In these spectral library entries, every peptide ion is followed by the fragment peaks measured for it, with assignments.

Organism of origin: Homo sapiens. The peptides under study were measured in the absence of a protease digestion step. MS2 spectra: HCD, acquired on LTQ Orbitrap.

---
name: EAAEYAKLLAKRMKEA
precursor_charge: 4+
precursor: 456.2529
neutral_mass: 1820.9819
moz: [129.102,136.075,336.801,155.081,318.791,184.073,110.071,120.080,173.091,201.086,441.050,326.846,711.419,629.882,400.146,511.958,386.782,511.623,594.368,439.099,530.319,946.545,474.946,833.465,473.776,428.782,472.796,474.614,308.807,349.738,475.106,438.744,200.139,115.086,367.033,332.807,453.671,183.076,762.427,335.805,1059.631,265.116,474.765,207.112,417.750,541.641,116.070,302.073,529.300,446.791,240.098,159.091,380.140,474.718,427.777,409.814,183.148,434.656,766.931,187.107,402.778,264.872,169.096,130.049,130.065,775.938,487.946,331.118,226.118,338.802,517.627,175.118,178.231,438.814,316.794,247.107,415.775,450.934,585.361,448.669,359.133,334.806,584.318,420.799,173.128,720.855,366.812,112.087,541.308,211.144,417.236,506.283,675.894,447.251,320.792,427.985,215.138,199.180,783.447,505.953]
I: [100,62,43,42,41,40,26,25,22,22,21,20,19,19,19,18,17,16,16,14,14,14,14,13,12,12,12,12,11,11,11,11,10,10,10,10,9,9,9,9,9,9,9,8,8,8,8,7,7,7,7,7,7,7,7,7,7,6,6,6,6,6,6,6,6,6,6,6,6,6,6,6,6,6,6,6,6,5,5,5,5,5,5,5,5,5,5,5,5,5,5,5,5,5,4,4,4,4,4,4]
assignment: [null,"imm Y",null,null,null,null,null,null,"a2","b2",null,null,"y12++","y11++",null,null,null,null,"y10++",null,"y9++","y8","y12+++ iso1","y7","y8++",null,null,"y12+++",null,null,null,null,null,null,null,null,null,"b2-H2O","y6",null,"y9",null,null,null,null,"y14+++ iso1",null,null,null,null,null,null,null,null,null,null,null,null,"y13-H2O++",null,null,null,null,null,null,"y13++",null,null,null,null,"y13+++",null,null,null,null,null,null,null,"y10-H2O++",null,null,null,null,null,null,null,null,"imm R-NH3","y14+++",null,"y7++",null,null,null,null,null,null,null,null,null]
Estimated confidence: very high

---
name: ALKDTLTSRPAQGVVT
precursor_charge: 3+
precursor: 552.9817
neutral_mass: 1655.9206
moz: [129.102,670.369,136.075,120.065,705.905,219.133,498.672,141.102,120.080,157.133,578.307,201.105,188.070,110.071,251.120,153.102,169.097,719.903,336.801,219.148,613.845,428.249,1098.588,249.159,1126.581,279.115,627.841,1027.517,201.122,229.100,962.437,698.355,797.424,239.094,642.382,661.363,159.091,297.108,529.297,769.433,678.308,577.829,244.128,528.906,641.857,470.677,1155.609,425.201,555.241,185.128,1109.469,986.560,247.143,1011.557,226.118,912.496,961.433,240.133,493.785,528.574,376.168,1339.734,983.562,1045.468,241.090,604.775,205.097,710.896,697.396,1254.675,910.515,523.238,597.309,744.328,806.347,805.343,646.308,166.086,1226.674,586.344,711.834,134.044,656.872,668.382,1225.647,130.065,1044.450,743.830,665.335,896.494,1197.658,549.797,696.901,677.808,645.805,242.185,882.518,811.452,656.376,641.334]
I: [100,61,57,47,36,32,29,25,21,20,20,20,19,19,19,18,17,17,15,15,15,14,14,14,14,13,13,13,13,12,12,11,11,11,10,10,10,10,10,10,9,9,8,8,8,8,8,8,8,8,8,8,7,7,7,7,7,7,7,7,6,6,6,6,6,6,6,6,6,6,6,5,5,5,5,5,5,5,5,5,5,5,5,5,5,5,4,4,4,4,4,4,4,4,4,4,4,4,4,4]
assignment: [null,"b13++",null,"y1",null,"y2",null,null,null,"a2",null,null,null,null,null,null,null,"b14++",null,null,null,"b4",null,null,null,null,null,null,"y2-H2O",null,null,null,null,null,"b6","b13-H2O++",null,null,"b5","b15++",null,"b11++",null,null,"b12++",null,null,null,null,"b2",null,"b9",null,null,null,null,null,null,"b9++",null,null,"b13",null,null,null,null,null,"b14-H2O++",null,null,null,null,null,null,null,null,null,null,null,null,null,null,null,null,null,null,null,null,null,"y9-H2O",null,null,null,null,null,null,null,null,null,null]
Estimated confidence: very high

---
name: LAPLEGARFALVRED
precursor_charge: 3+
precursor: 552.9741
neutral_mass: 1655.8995
moz: [736.895,631.827,688.369,491.599,567.306,183.149,157.133,120.081,185.128,772.414,211.144,129.102,622.822,136.075,679.381,728.385,849.444,159.091,702.375,631.344,340.186,727.890,239.094,670.375,207.112,518.256,402.161,630.857,574.313,605.855,110.071,1116.576,130.065,656.380,245.076,565.310,1245.618,500.787,693.362,419.188,621.850,498.672,141.102,526.292,215.138,512.294,590.322,955.538,624.833,241.090,538.796,433.252,844.463,485.597,745.399,453.256,509.791,534.808,240.094,1054.603,421.729,597.345]
I: [100,94,90,43,33,32,22,12,11,11,11,7,6,5,5,5,4,3,3,3,3,3,3,3,3,3,2,2,2,2,2,2,2,2,2,2,2,2,2,2,2,2,2,2,2,1,1,1,1,1,1,1,1,1,1,1,1,1,1,1,1,1]
assignment: ["y13++","y11++","y12++","y13+++","y10++","internal PL-CO","a2","imm F","b2","y14++","internal PL",null,"y11-H2O++",null,null,"y13-NH3++","y7",null,"y6","y5","internal PLE","y13-H2O++",null,null,null,"y4","y3-NH3",null,null,null,null,"y10-NH3",null,null,"y2-H2O",null,"y11-NH3",null,null,"y3",null,null,null,null,null,null,null,"b9",null,null,"y9++",null,null,null,null,null,null,null,null,null,null,null]
Estimated confidence: very high

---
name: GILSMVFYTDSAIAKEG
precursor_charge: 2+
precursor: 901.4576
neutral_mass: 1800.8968
moz: [129.102,133.085,138.054,120.081,136.075,1201.563,143.117,171.112,1300.645,200.138,451.166,110.071,314.152,404.211,177.111,201.122,284.195,159.091,333.175,1200.541,1054.498,357.157,320.071,126.054,947.069,318.148,229.153,1211.593,187.070,1518.701,371.174,1150.405,685.276,204.085,219.078,959.675,670.124,760.357,947.472,281.204,675.362,527.212,353.217,1407.002,978.878,215.138,272.175,1341.681,994.935,538.215,354.113,1025.898,470.242,1245.473,371.228,443.449,968.945,1126.528,1109.521,436.194,740.149,850.284,780.360,1156.047,1348.883,226.118,1596.530,1465.427,379.022,173.128,1444.692,454.782,1249.335,158.801,1210.603,559.407,628.179,641.687,980.451,1677.953,851.377,1106.976,515.226,819.330,1147.584,1652.457,322.212,786.820,255.364,343.926,293.555,569.608,1338.678,224.353,879.961,439.699,576.521,1344.509,300.137,602.324]
I: [100,68,53,52,52,50,48,36,35,34,30,29,27,26,24,24,23,23,22,20,19,18,18,18,18,17,17,17,17,17,16,15,15,15,15,15,15,15,14,14,14,14,14,14,14,14,14,14,14,14,14,14,13,13,13,13,13,13,13,13,13,13,12,12,12,12,12,12,12,12,12,12,12,12,12,12,12,12,12,12,11,11,11,11,11,11,11,11,11,11,11,11,11,11,11,11,11,11,11,11]
assignment: [null,null,null,"imm F","imm Y","y11","a2","b2","y12",null,null,null,null,"y4",null,null,"b3",null,"y3",null,"y10",null,null,null,null,"internal SMV",null,null,"y2-H2O","y14",null,null,null,null,null,null,null,null,null,null,"y7","internal FYTD","b4-H2O",null,null,null,null,null,null,null,null,null,null,null,"b4",null,null,null,"b10-H2O",null,null,null,null,null,null,null,null,null,null,null,null,null,null,null,null,null,null,null,null,null,null,null,null,null,null,null,null,null,null,null,null,null,null,null,null,null,null,null,"internal SMV-H2O",null]
Estimated confidence: very high